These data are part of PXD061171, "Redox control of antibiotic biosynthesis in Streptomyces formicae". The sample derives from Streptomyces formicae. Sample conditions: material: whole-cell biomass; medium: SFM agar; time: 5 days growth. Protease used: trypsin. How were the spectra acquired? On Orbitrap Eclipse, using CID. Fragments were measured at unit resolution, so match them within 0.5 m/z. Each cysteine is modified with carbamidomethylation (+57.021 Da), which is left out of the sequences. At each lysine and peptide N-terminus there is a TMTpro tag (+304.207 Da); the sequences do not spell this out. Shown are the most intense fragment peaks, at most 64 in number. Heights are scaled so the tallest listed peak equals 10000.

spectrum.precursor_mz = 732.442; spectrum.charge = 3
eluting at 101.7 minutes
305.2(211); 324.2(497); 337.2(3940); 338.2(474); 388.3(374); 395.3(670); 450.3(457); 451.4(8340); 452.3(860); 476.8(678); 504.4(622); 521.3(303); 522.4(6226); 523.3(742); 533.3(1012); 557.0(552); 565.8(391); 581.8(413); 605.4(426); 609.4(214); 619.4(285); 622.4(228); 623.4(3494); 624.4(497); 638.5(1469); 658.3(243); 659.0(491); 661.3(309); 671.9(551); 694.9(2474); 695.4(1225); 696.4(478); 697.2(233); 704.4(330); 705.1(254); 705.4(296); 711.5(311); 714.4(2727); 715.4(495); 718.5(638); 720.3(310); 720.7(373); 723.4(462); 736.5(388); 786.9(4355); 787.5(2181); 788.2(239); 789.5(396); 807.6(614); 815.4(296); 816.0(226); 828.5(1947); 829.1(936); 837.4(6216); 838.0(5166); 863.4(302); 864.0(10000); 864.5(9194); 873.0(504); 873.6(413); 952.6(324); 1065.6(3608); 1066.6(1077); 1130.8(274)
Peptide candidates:
1. M[Oxidation]PQFAGLPIIALTAK: 0.99
PTMs: oxidation on M1
Matched intensity: 49%
Cleavages seen: 9 of 14
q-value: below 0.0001
Peak annotations: 451.4 = y1, 522.4 = y2, 623.4 = y3, 736.5 = y4, 807.6 = y5, 1130.8 = y8, 952.6 = b6, 1065.6 = b7, 533.3 = b7(2+), 581.8 = b8(2+), 638.5 = b9(2+), 694.9 = b10(2+), 786.9 = b12(2+), 837.4 = b13(2+), 504.4 = y2-H2O, 605.4 = y3-H2O, 718.5 = y4-H2O, 789.5 = y5-H2O, 828.5 = b13-H2O(2+), 521.3 = a2, 523.3 = y2+i, 624.4 = y3+i, 1066.6 = b7+i